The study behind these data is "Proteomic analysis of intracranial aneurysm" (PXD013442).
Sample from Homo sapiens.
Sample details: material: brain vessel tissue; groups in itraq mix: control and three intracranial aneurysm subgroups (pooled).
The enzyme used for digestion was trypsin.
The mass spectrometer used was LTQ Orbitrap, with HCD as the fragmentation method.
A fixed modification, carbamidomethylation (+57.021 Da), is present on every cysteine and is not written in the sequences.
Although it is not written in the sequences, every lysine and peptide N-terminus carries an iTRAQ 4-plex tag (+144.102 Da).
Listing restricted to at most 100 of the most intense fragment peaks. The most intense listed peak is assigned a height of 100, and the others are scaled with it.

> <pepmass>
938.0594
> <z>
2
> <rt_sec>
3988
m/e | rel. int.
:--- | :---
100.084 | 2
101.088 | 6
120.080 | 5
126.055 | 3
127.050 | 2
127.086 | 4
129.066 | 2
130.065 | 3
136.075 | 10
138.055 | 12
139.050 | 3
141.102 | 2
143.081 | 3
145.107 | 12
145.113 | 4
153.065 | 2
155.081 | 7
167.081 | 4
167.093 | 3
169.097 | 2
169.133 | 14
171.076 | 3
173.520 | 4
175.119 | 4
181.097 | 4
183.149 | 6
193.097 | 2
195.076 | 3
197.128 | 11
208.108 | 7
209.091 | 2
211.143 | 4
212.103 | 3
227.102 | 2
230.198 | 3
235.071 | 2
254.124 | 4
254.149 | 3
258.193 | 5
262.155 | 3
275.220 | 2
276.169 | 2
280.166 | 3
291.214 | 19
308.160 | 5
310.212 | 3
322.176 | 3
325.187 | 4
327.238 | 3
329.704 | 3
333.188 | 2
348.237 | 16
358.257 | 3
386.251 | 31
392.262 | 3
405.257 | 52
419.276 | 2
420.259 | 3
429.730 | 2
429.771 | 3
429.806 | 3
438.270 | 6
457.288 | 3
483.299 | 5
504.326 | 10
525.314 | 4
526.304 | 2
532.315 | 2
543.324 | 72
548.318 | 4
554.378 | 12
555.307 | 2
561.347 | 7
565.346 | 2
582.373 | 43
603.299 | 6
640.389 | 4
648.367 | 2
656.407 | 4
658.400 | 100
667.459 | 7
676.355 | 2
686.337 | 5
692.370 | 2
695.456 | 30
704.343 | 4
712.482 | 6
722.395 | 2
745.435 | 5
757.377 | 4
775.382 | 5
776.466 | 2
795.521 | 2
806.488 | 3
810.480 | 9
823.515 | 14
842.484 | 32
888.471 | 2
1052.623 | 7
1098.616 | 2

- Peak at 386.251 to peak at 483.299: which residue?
  Gap of 97.048 observed, consistent with residue mass 97.053 for proline (P).

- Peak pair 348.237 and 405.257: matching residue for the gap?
  The gap amounts to 57.020; the matching residue is glycine (G) at residue mass 57.021.

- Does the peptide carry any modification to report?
  The answer is no.

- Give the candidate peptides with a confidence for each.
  {"LQPVLQPLPSPGVGGK": "99%"}

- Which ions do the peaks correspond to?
  127.086: internal-PG-CO
155.081: internal-PG
169.133: internal-PV-CO
183.149: internal-PL-CO
197.128: internal-PV
211.143: internal-PL
230.198: a1
254.149: internal-PGV
258.193: b1
291.214: y1
310.212: internal-PVL
325.187: internal-QPV
348.237: y2
358.257: a2
386.251: b2
405.257: y3
438.270: internal-QPVL
483.299: b3
504.326: y4
554.378: a4
561.347: y5
565.346: b4-NH3
582.373: b4
658.400: y6
667.459: a5
695.456: b5
745.435: y7
795.521: a6
806.488: b6-NH3
823.515: b6
842.484: y8
1052.623: y10

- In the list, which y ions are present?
  y1, y2, y3, y4, y5, y6, y7, y8 and y10.

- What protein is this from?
  Collagen alpha-3(VI) chain (COL6A3, P12111), residues 1216 to 1231.